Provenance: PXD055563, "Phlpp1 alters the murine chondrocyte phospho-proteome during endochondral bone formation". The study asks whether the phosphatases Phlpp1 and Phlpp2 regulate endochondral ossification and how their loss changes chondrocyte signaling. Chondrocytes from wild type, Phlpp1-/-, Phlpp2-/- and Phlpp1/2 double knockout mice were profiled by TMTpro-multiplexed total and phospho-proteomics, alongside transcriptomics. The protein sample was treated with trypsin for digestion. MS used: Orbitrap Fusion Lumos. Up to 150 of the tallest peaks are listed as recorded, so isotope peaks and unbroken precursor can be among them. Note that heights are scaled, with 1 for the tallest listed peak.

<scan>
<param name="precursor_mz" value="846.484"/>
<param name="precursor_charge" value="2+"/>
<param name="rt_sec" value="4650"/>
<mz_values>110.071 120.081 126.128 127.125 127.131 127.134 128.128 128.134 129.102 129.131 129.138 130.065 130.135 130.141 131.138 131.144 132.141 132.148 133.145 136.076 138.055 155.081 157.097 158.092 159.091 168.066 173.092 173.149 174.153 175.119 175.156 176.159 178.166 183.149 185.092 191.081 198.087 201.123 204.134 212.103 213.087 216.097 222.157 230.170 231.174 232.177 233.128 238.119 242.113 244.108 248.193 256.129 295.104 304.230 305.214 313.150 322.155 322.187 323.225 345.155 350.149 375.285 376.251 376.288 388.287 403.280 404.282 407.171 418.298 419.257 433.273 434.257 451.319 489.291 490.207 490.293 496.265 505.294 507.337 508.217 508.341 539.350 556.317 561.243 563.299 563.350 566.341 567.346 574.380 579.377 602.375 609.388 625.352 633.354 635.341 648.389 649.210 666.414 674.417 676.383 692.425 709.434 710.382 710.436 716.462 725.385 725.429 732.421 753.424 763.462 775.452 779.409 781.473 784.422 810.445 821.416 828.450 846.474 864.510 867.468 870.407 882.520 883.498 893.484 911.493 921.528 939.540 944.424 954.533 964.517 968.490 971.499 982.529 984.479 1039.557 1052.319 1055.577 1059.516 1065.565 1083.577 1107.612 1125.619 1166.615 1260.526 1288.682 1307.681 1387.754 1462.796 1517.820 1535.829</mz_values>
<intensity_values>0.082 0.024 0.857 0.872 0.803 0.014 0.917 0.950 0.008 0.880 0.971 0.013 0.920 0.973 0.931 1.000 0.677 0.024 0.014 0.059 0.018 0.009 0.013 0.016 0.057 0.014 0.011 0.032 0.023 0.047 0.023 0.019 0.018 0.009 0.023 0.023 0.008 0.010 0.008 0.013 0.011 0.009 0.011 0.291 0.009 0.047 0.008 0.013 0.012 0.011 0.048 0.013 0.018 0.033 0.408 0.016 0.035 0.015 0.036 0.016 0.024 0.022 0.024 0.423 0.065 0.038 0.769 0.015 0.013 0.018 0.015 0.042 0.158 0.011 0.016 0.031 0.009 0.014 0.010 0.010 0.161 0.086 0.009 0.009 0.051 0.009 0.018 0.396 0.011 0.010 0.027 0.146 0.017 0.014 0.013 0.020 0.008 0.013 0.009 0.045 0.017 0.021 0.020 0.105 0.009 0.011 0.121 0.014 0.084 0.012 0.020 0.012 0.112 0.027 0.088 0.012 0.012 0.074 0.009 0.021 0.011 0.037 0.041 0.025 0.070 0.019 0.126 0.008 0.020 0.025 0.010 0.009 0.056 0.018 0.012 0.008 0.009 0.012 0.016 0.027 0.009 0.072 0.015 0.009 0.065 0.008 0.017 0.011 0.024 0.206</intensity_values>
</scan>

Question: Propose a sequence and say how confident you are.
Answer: (tmtpro)-VYWGTATTGK(tmtpro) 99%

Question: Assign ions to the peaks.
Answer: 126.128 -> reporter ion | 127.125 -> reporter ion | 127.131 -> reporter ion | 127.134 -> reporter ion | 128.128 -> reporter ion | 128.134 -> reporter ion | 129.131 -> reporter ion | 129.138 -> reporter ion | 130.135 -> reporter ion | 130.141 -> reporter ion | 131.138 -> reporter ion | 131.144 -> reporter ion | 132.141 -> reporter ion | 132.148 -> reporter ion | 133.145 -> reporter ion | 136.076 -> imm. Y | 155.081 -> TA-H2O internal | 159.091 -> imm. W | 173.092 -> TA internal | 244.108 -> WG internal | 305.214 -> intact tag | 322.155 -> YW-CO internal | 345.155 -> WGT internal | 350.149 -> YW internal | 376.288 -> a1 | 404.282 -> b1 | 407.171 -> YWG internal | 451.319 -> y1 | 508.217 -> YWGT internal | 508.341 -> y2 | 539.350 -> a2 | 567.346 -> b2 | 609.388 -> y3 | 692.425 -> y4-H2O | 710.436 -> y4 | 725.429 -> a3 | 753.424 -> b3 | 763.462 -> y5-H2O | 781.473 -> y5 | 810.445 -> b4 | 864.510 -> y6-H2O | 882.520 -> y6 | 883.498 -> a5 | 893.484 -> b5-H2O | 911.493 -> b5 | 921.528 -> y7-H2O | 939.540 -> y7 | 954.533 -> a6 | 964.517 -> b6-H2O | 982.529 -> b6 | 1055.577 -> a7 | 1065.565 -> b7-H2O | 1083.577 -> b7 | 1107.612 -> y8-H2O | 1125.619 -> y8 | 1166.615 -> b8-H2O | 1288.682 -> y9

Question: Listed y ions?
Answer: y1, y2, y3, y4, y5, y6, y7, y8 and y9.

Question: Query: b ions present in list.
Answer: b1, b2, b3, b4, b5, b6 and b7.

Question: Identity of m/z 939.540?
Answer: The peak at m/z 939.540 is the ion y7, which here means the last 7 residues (GTATTGK), charge 1+.

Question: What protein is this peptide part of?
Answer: Tyrosine--tRNA ligase, cytoplasmic (Yars1, Q91WQ3), residues 38 to 47.